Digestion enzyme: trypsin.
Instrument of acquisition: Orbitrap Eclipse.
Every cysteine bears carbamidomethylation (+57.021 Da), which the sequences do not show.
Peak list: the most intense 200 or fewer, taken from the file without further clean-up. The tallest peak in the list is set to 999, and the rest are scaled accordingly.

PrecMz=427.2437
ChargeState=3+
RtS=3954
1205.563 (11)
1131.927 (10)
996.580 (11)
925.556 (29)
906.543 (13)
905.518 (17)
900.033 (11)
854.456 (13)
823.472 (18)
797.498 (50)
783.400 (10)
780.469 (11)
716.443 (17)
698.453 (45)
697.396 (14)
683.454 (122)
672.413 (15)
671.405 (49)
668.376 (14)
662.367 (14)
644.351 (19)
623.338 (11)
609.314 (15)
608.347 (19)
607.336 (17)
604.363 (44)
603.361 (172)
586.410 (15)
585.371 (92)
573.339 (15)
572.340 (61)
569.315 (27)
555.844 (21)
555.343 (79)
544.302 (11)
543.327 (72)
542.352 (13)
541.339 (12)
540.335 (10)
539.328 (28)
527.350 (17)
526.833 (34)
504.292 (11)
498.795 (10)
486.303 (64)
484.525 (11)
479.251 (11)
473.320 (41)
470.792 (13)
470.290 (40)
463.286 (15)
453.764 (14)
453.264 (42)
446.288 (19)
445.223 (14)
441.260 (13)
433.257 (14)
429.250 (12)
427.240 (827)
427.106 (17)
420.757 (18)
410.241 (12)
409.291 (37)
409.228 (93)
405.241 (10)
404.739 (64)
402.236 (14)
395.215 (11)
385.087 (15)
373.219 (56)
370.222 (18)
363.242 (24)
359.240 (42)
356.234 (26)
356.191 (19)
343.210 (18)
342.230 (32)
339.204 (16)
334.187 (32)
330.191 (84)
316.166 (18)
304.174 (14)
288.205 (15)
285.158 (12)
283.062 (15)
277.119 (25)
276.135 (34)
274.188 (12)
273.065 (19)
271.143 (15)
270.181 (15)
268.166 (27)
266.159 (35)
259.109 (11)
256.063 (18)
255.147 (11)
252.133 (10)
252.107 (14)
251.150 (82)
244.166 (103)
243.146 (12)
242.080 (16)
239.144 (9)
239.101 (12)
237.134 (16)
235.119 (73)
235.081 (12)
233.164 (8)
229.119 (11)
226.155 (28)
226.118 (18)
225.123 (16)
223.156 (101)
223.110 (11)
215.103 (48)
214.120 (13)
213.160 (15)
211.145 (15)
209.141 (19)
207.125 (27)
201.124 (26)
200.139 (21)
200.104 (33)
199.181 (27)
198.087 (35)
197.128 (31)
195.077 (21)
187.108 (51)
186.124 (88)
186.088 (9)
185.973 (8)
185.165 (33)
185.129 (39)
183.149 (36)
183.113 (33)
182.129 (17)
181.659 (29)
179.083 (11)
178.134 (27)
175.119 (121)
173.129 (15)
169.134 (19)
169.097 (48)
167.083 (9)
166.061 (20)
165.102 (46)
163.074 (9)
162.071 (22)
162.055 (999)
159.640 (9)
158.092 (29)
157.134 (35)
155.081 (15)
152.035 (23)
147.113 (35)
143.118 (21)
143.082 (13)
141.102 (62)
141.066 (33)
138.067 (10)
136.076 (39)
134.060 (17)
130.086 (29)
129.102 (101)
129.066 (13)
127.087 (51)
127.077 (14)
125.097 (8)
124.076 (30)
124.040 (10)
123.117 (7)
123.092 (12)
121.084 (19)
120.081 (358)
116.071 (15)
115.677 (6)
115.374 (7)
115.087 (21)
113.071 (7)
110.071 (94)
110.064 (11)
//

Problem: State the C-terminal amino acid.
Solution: K, that is, lysine.

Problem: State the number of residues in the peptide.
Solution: 12 amino acid residues.

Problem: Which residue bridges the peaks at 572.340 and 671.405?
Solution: Gap 99.065: valine (V), residue mass 99.068.

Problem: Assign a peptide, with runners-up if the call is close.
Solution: FQVPHVVASAPK
Estimated confidence: very high
Other candidates: nothing close

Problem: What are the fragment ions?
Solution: 110.071 imm H, 120.081 imm F, 121.084 imm F+i, 129.102 y1-H2O, 130.086 y1-NH3, 147.113 y1, 226.155 y2-H2O, 244.166 y2, 259.109 b2-NH3, 276.135 b2, 402.236 y4, 404.739 y8(2+), 405.241 y8(2+)+i, 427.240 parent(3+), 453.264 y9(2+), 453.764 y9(2+)+i, 572.340 y6, 573.339 y6+i, 609.314 b5, 671.405 y7, 672.413 y7+i, 905.518 y9

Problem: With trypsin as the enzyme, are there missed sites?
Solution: Missed sites: 0.

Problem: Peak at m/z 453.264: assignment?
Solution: The peak at m/z 453.264 belongs to y9(2+), i.e. the last 9 residues (PHVVASAPK), charge 2+.